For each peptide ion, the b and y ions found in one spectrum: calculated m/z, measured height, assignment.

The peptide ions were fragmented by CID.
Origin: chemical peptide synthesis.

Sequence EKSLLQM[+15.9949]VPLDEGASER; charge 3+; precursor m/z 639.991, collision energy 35
(487.2329,999)[y(9)++] (973.4585,690)[y(9)+] (519.2521,411)[y(5)+] (763.3217,369)[y(7)+] (830.9142,344)[y(15)++] (578.3257,280)[b(10)++] (945.5074,259)[b(8)+] (473.2573,183)[b(8)++]
(764.3898,182)[b(14)++] (391.1936,176)[y(3)+] (610.2848,156)[y(11)++] (648.2947,153)[y(6)+] (571.3450,151)[b(5)+] (699.4036,135)[b(6)+] (846.4390,135)[b(7)+] (787.3981,134)[y(14)++]
(674.3141,110)[y(12)++] (536.7671,109)[y(10)++] (462.2307,98)[y(4)+] (423.7231,84)[b(7)++] (730.8561,82)[y(13)++] (876.4058,80)[y(8)+] (872.4271,79)[b(16)++] (728.8712,65)[b(13)++]
(345.1768,65)[b(3)+] (807.9058,58)[b(15)++] (382.1645,50)[y(7)++] (521.7837,41)[b(9)++] (438.7065,39)[y(8)++] (260.1297,35)[y(5)++] (258.1448,33)[b(2)+] (304.1616,23)[y(2)+]
(1072.5270,23)[y(10)+] (350.2054,22)[b(6)++] (458.2609,22)[b(4)+] (1155.6442,18)[b(10)+] (286.1761,17)[b(5)++] (1270.6711,7)[b(11)+] (196.1004,5)[y(3)++] (1042.5602,3)[b(9)+]
(1399.7137,3)[b(12)+] (1460.7050,3)[y(13)+]

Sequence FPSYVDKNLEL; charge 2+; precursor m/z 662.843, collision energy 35
(597.2955,999)[b(10)++] (589.3086,571)[y(10)++] (1064.5411,279)[b(9)+] (1080.5571,213)[y(9)+] (830.4618,195)[y(7)+] (594.2922,194)[b(5)+] (731.3934,172)[y(6)+] (709.3192,115)[b(6)+]
(1193.5837,77)[b(10)+] (532.7742,76)[b(9)++] (837.4141,75)[b(7)+] (993.5251,75)[y(8)+] (495.2238,71)[b(4)+] (616.3665,68)[y(5)+] (245.1284,67)[b(2)+] (332.1605,57)[b(3)+]
(951.4570,40)[b(8)+] (261.1445,38)[y(2)+] (540.7822,37)[y(9)++] (419.2107,21)[b(7)++] (1177.6100,15)[y(10)+] (476.2322,14)[b(8)++] (374.2286,11)[y(3)+] (488.2715,8)[y(4)+]
(497.2662,7)[y(8)++] (415.7346,5)[y(7)++] (366.2003,1)[y(6)++]

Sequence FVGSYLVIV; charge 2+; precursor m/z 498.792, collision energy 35
(879.4974,999)[b(8)+] (443.3228,943)[y(4)+] (766.4134,888)[b(7)+] (231.1703,438)[y(2)+] (330.2387,201)[y(3)+] (667.3450,172)[b(6)+] (750.4396,157)[y(7)+] (247.1441,126)[b(2)+]
(391.1976,51)[b(4)+] (304.1656,38)[b(3)+] (693.4182,27)[y(6)+] (606.3861,13)[y(5)+] (554.2609,12)[b(5)+]

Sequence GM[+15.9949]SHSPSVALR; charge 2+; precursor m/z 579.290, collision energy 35
(642.3933,999)[y(6)+] (729.4254,795)[y(7)+] (477.2618,311)[y(9)++] (516.1871,307)[b(5)+] (433.7458,305)[y(8)++] (429.1551,161)[b(4)+] (866.4843,124)[y(8)+] (953.5163,103)[y(9)+]
(983.4615,95)[b(10)+] (870.3774,85)[b(9)+] (359.2401,72)[y(3)+] (175.1190,66)[y(1)+] (799.3403,66)[b(8)+] (365.2163,47)[y(7)++] (458.3085,47)[y(4)+] (545.3406,46)[y(5)+]
(435.6924,39)[b(9)++] (288.2030,36)[y(2)+] (700.2719,22)[b(7)+] (292.0962,21)[b(3)+] (400.1738,19)[b(8)++] (258.5972,16)[b(5)++] (205.0641,14)[b(2)+] (613.2399,8)[b(6)+]
(350.6396,7)[b(7)++] (273.1739,7)[y(5)++] (307.1236,4)[b(6)++] (1100.5518,1)[y(10)+]

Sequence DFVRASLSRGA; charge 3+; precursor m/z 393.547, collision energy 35
(458.7698,999)[y(9)++] (263.1026,122)[b(2)+] (409.2356,61)[y(8)++] (503.2936,47)[y(5)+] (338.6743,29)[b(6)++] (252.1505,17)[y(5)++] (295.1583,14)[b(5)++] (295.6665,14)[y(6)++]
(362.1711,12)[b(3)+] (676.3413,10)[b(6)+] (590.3256,8)[y(6)+] (532.3040,8)[y(10)++] (589.3093,6)[b(5)+] (303.1775,6)[y(3)+] (259.6397,5)[b(4)++] (545.2936,5)[b(10)++]
(331.1850,5)[y(7)++] (518.2722,5)[b(4)+] (516.7829,5)[b(9)++] (195.6084,4)[y(4)++] (661.3628,3)[y(7)+] (438.7323,3)[b(8)++] (147.0764,1)[y(2)+] (789.4254,1)[b(7)+]
(390.2096,1)[y(4)+] (152.0924,1)[y(3)++]

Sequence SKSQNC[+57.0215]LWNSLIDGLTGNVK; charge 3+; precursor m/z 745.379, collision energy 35
(803.4258,999)[y(8)+] (916.5098,953)[y(9)+] (688.3988,582)[y(7)+] (659.8141,571)[b(11)++] (716.3561,519)[b(12)++] (773.8696,474)[b(13)++] (518.2933,388)[y(5)+] (909.4462,352)[b(16)++]
(417.2456,346)[y(4)+] (708.8777,242)[y(13)++] (858.9223,241)[b(15)++] (1044.5126,221)[b(19)++] (603.2720,191)[b(10)++] (1004.4619,170)[b(8)+] (631.3774,155)[y(6)+] (818.3825,143)[b(7)+]
(802.3803,131)[b(14)++] (1029.5939,118)[y(10)+] (994.9784,100)[b(18)++] (765.4197,95)[y(14)++] (559.7560,69)[b(9)++] (615.8381,65)[y(12)++] (1116.6259,61)[y(11)+] (845.4351,59)[y(15)++]
(1118.5048,58)[b(9)+] (1318.6208,53)[b(11)+] (360.2242,48)[y(3)+] (1230.6688,48)[y(12)+] (902.4565,47)[y(16)++] (515.3006,41)[y(10)++] (545.2678,39)[b(5)+] (216.1161,38)[b(4)++]
(216.1343,38)[b(2)+] (558.8166,38)[y(11)++] (1010.0018,34)[y(18)++] (502.7346,31)[b(8)++] (458.7585,31)[y(9)++] (705.2985,30)[b(6)+] (246.1812,30)[y(2)+] (1205.5367,30)[b(10)+]
(966.4858,27)[y(17)++] (402.2165,25)[y(8)++] (409.6949,20)[b(7)++] (431.2249,12)[b(4)+] (303.1663,8)[b(3)+] (1603.7533,8)[b(14)+] (1431.7050,7)[b(12)+] (273.1375,6)[b(5)++]
(353.1529,6)[b(6)++] (316.1923,4)[y(6)++] (1416.7482,3)[y(13)+] (1689.8629,2)[y(15)+]

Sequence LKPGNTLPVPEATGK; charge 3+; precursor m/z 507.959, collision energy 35
(798.4356,999)[y(8)+] (399.7214,537)[y(8)++] (362.7213,476)[b(7)++] (724.4352,458)[b(7)+] (602.3144,451)[y(6)+] (640.8459,287)[y(13)++] (460.7818,257)[b(9)++] (301.6609,248)[y(6)++]
(920.5564,183)[b(9)+] (242.1863,145)[b(2)+] (611.3511,84)[b(6)+] (339.2391,45)[b(3)+] (411.2476,35)[b(8)++] (456.2635,28)[y(9)++] (701.3828,27)[y(7)+] (306.1792,21)[b(6)++]
(573.8295,14)[b(11)++] (376.2191,6)[y(4)+] (609.3481,5)[b(12)++] (821.4880,2)[b(8)+] (305.1819,1)[y(3)+] (911.5197,1)[y(9)+] (351.1951,1)[y(7)++] (170.1232,1)[b(3)++]
(592.3195,1)[y(12)++] (147.1128,1)[y(1)+] (510.3035,1)[b(5)+] (204.1343,1)[y(2)+] (253.1345,1)[y(5)++]

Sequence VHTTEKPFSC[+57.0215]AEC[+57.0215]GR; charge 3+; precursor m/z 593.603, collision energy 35
(771.8374,999)[y(13)++] (237.1346,287)[b(2)+] (721.3136,280)[y(12)++] (1083.4346,71)[y(9)+] (542.2209,60)[y(9)++] (606.2684,60)[y(10)++] (220.1186,43)[b(4)++] (392.1711,43)[y(3)+]
(839.3135,36)[y(7)+] (521.2137,36)[y(4)+] (670.7897,36)[y(11)++] (752.2814,34)[y(6)+] (338.1823,30)[b(3)+] (840.3669,24)[y(14)++] (568.2725,21)[b(5)+] (774.3345,14)[b(13)++]
(694.3192,11)[b(12)++] (592.2508,9)[y(5)+] (470.7480,9)[b(8)++] (696.3675,9)[b(6)+] (986.3818,8)[y(8)+] (514.2640,6)[b(9)++] (493.6946,6)[y(8)++] (232.1404,5)[y(2)+]
(439.2299,5)[b(4)+] (629.7979,5)[b(11)++] (420.1604,5)[y(7)++] (802.8452,4)[b(14)++] (376.6443,4)[y(6)++] (940.4887,3)[b(8)+] (1211.5295,3)[y(10)+] (1027.5208,2)[b(9)+]
(175.1190,2)[y(1)+] (397.2138,2)[b(7)++] (1340.5721,1)[y(11)+] (261.1105,1)[y(4)++] (348.6874,1)[b(6)++] (594.2793,1)[b(10)++] (1187.5514,1)[b(10)+] (196.5892,1)[y(3)++]
(1258.5885,1)[b(11)+] (1441.6199,1)[y(12)+]

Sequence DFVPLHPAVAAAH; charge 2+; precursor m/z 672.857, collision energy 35
(492.2747,999)[y(10)++] (983.5421,440)[y(10)+] (636.3464,254)[y(7)+] (541.8089,141)[y(11)++] (1189.6365,105)[b(12)+] (615.3431,104)[y(12)++] (263.1026,99)[b(2)+] (387.2063,90)[y(8)++]
(773.4053,89)[y(8)+] (709.3668,82)[b(6)+] (362.1711,38)[b(3)+] (1118.5994,24)[b(11)+] (886.4894,22)[y(9)+] (559.8033,16)[b(11)++] (976.5251,15)[b(9)+] (369.1881,14)[y(4)+]
(1047.5621,12)[b(10)+] (459.2238,11)[b(4)+] (539.2936,11)[y(6)+] (572.3079,11)[b(5)+] (227.1139,10)[y(2)+] (298.1510,9)[y(3)+] (318.6768,8)[y(7)++] (468.2565,7)[y(5)+]
(1082.6106,6)[y(11)+] (877.4567,4)[b(8)+] (595.3218,4)[b(12)++] (443.7483,3)[y(9)++] (355.1870,3)[b(6)++] (524.2847,2)[b(10)++] (806.4196,2)[b(7)+] (488.7662,1)[b(9)++]

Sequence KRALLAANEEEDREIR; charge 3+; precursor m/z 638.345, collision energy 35
(813.4157,999)[b(14)++] (288.2030,281)[y(2)+] (814.9156,245)[y(14)++] (287.1770,200)[y(4)++] (869.9578,165)[b(15)++] (748.8944,130)[b(13)++] (1340.6804,94)[b(12)+] (573.3467,83)[y(4)+]
(473.7331,67)[y(7)++] (779.3970,66)[y(13)++] (344.6905,65)[y(5)++] (892.9661,51)[y(15)++] (967.5684,45)[b(9)+] (409.2118,42)[y(6)++] (724.4828,29)[b(7)+] (670.8439,29)[b(12)++]
(1225.6536,29)[b(11)+] (666.3129,29)[y(11)++] (653.4457,27)[b(6)+] (582.4086,26)[b(5)+] (838.5258,23)[b(8)+] (417.2456,22)[y(3)+] (613.3304,21)[b(11)++] (285.2033,20)[b(2)+]
(548.8091,19)[b(10)++] (1096.6110,14)[b(10)+] (327.2265,14)[b(6)++] (688.3737,13)[y(5)+] (484.2878,13)[b(9)++] (356.2405,10)[b(3)+] (817.4163,9)[y(6)+] (469.3245,8)[b(4)+]
(362.7451,6)[b(7)++] (209.1264,5)[y(3)++] (235.1659,3)[b(4)++] (1075.5015,3)[y(8)+] (419.7665,3)[b(8)++] (946.4589,1)[y(7)+] (1625.8242,1)[b(14)+] (1189.5443,1)[y(9)+]

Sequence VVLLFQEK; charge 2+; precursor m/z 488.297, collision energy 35
(777.4505,999)[y(6)+] (199.1441,290)[b(2)+] (664.3665,254)[y(5)+] (551.2824,246)[y(4)+] (312.2282,139)[b(3)+] (425.3122,122)[b(4)+] (389.2289,108)[y(6)++] (404.2140,38)[y(3)+]
(572.3807,26)[b(5)+] (876.5189,20)[y(7)+] (829.4818,12)[b(7)+] (700.4392,11)[b(6)+] (438.7631,10)[y(7)++] (276.1448,7)[y(4)++] (276.1554,7)[y(2)+] (147.1128,2)[y(1)+]

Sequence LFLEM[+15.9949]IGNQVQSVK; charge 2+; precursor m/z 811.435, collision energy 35
(859.4632,999)[y(8)+] (802.4418,731)[y(7)+] (763.4059,460)[b(6)+] (1161.5973,409)[b(10)+] (1289.6559,409)[b(11)+] (972.5472,364)[y(9)+] (681.3583,356)[y(12)++] (1119.5826,334)[y(10)+]
(461.2718,329)[y(4)+] (1475.7562,299)[b(13)+] (333.2133,280)[y(3)+] (560.2950,239)[y(10)++] (560.3402,239)[y(5)+] (650.3218,205)[b(5)+] (1248.6252,181)[y(11)+] (688.3988,172)[y(6)+]
(1062.5288,161)[b(9)+] (1376.6879,105)[b(12)+] (503.2864,95)[b(4)+] (934.4703,87)[b(8)+] (1361.7094,79)[y(12)+] (261.1598,64)[b(2)+] (754.8925,60)[y(13)++] (374.2438,60)[b(3)+]
(820.4274,51)[b(7)+] (624.8163,41)[y(11)++] (246.1812,27)[y(2)+] (430.2352,11)[y(8)++] (1508.7777,2)[y(13)+]